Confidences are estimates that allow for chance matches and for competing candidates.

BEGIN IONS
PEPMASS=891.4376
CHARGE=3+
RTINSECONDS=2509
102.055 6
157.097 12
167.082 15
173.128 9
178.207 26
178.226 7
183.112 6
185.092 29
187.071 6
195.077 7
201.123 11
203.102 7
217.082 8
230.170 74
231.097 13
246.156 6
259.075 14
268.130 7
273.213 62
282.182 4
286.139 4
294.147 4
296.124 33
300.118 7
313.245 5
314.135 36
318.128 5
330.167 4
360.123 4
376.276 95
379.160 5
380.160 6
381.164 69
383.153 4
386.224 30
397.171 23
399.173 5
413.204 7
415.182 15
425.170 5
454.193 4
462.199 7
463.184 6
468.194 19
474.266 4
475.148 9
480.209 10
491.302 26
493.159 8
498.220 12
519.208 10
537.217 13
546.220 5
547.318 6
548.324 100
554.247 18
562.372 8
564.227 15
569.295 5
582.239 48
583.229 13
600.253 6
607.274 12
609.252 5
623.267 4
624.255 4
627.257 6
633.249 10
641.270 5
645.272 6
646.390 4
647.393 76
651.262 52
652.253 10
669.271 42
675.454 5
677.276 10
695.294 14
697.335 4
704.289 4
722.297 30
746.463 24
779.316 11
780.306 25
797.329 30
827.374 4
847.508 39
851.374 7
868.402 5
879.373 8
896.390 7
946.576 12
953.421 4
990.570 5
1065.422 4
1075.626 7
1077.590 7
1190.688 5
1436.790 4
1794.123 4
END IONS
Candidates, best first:
* (+229.16)-C(+47.98)SNSAGVGEPSETTEVTVVGDK(+229.16) - strong
Modifications: a TMT 6/10/11-plex tag on the N-terminus, trioxidation on C1 and a TMT 6/10/11-plex tag on K22; Formula: C103[13C]8H184N26[15N]2O45S; Calculated monoisotopic mass: 2671.2900 Da; Error: +0.4 ppm; Backbone bonds with an ion: 15 of 21; Protein's organism: Mus musculus
Fragment annotation:
imm E 102.055
internal-GV 157.097
internal-PS-H2O 167.082
internal-VT-CO 173.128
internal-VT-H2O 183.112
internal-PS 185.092
internal-GE 187.071
internal-VT 201.123
internal-TT 203.102
internal-SE 217.082
whole tag 230.170
internal-ET 231.097
y2(2+) 246.156
internal-VGE-H2O 268.130
internal-VGE 286.139
internal-EPS-H2O 296.124
internal-SET-H2O 300.118
internal-EPS 314.135
internal-SET 318.128
internal-TEV 330.167
y1 376.276
b1 381.164
internal-PSET 415.182
b2 468.194
y2 491.302
y3 548.324
a3 554.247
b3-H2O 564.227
b3 582.239
internal-PSETTE 645.272
y4 647.393
b4-H2O 651.262
b4 669.271
b5-H2O 722.297
y5 746.463
b6-H2O 779.316
b6-NH3 780.306
b6 797.329
y6 847.508
a7 868.402
b7-NH3 879.373
b7 896.390
y7 946.576
b8 953.421
y8 1075.626

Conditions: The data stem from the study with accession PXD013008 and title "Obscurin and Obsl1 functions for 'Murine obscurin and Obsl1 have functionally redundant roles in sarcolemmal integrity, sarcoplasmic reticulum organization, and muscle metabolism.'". The material is from Mus musculus. Conditions of this sample: run type: fraction series; material: tibialis anterior muscle. Proteins were cut into peptides with trypsin. Run on LTQ Orbitrap Elite, fragmented with HCD.